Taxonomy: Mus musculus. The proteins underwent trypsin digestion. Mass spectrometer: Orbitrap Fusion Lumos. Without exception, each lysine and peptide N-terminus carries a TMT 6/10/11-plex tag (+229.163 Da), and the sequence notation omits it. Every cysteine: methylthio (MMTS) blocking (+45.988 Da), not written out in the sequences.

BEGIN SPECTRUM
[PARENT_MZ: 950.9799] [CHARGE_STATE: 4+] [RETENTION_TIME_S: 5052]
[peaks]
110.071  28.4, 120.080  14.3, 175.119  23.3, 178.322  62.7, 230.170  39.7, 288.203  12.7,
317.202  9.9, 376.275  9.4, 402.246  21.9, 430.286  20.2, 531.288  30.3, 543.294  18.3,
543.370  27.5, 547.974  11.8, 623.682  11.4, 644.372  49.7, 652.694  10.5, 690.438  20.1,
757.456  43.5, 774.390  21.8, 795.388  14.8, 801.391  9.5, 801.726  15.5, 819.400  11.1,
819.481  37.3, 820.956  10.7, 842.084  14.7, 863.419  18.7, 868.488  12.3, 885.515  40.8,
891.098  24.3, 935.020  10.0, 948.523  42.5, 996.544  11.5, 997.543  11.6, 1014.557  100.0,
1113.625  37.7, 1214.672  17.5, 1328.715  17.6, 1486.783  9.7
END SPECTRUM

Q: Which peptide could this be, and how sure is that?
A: SIIFEEHM(+15.99)DKINSCFSANTVEQIIENLR - 99%

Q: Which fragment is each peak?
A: 110.07 -> immonium H | 120.08 -> immonium F | 175.12 -> y1 | 230.17 -> whole tag | 288.20 -> y2 | 317.20 -> b1 | 402.25 -> y3 | 430.29 -> b2 | 531.29 -> y4 | 543.29 -> b7++ | 543.37 -> b3 | 644.37 -> y5 | 690.44 -> b4 | 757.46 -> y6 | 801.39 -> b16+++ | 801.73 -> b16+++ isotope | 819.48 -> b5 | 868.49 -> y7-NH3 | 885.52 -> y7 | 948.52 -> b6 | 996.54 -> y8-H2O | 997.54 -> y8-H2O isotope | 1014.56 -> y8 | 1113.63 -> y9 | 1214.67 -> y10 | 1328.72 -> y11 | 1486.78 -> y13